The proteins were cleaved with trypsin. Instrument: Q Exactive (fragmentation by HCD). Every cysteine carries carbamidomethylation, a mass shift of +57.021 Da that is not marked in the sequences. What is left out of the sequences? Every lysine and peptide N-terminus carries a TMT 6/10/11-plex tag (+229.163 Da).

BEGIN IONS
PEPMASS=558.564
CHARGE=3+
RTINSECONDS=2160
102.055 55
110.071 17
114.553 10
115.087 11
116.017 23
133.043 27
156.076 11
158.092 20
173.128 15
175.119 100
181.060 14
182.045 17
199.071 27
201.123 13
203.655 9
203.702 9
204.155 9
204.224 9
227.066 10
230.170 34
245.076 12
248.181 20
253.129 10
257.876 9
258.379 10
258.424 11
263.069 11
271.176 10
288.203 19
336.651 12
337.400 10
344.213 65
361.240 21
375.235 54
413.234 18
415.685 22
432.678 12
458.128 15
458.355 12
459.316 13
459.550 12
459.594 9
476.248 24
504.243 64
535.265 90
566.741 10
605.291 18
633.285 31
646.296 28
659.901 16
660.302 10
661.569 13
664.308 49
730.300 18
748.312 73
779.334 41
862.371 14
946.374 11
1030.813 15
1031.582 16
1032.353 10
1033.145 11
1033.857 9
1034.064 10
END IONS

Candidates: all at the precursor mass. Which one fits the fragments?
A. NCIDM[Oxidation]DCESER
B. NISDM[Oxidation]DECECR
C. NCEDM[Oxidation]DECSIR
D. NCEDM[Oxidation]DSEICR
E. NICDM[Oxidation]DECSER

NCEDM[Oxidation]DECSIR, listed as C. How many b and y ions match? 3 for A, 2 for B, 10 for C, 7 for D and 2 for E.

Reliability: 99%
Assigned peaks: {"102.055": "immonium E", "133.043": "immonium C(cam)", "158.092": "y1-NH3", "173.128": "int(SI-CO)", "175.119": "y1", "201.123": "int(SI)", "227.066": "int(ED-H2O)", "230.170": "cleaved tag", "245.076": "int(ED)", "263.069": "int(DM[Oxidation])", "271.176": "y2-NH3", "288.203": "y2", "344.213": "b1", "375.235": "y3", "476.248": "a2", "504.243": "b2", "535.265": "y4", "605.291": "a3", "633.285": "b3", "646.296": "y5-H2O", "664.308": "y5", "730.300": "b4-H2O", "748.312": "b4", "779.334": "y6", "862.371": "y7-CH4SO", "946.374": "b6-CH4SO"}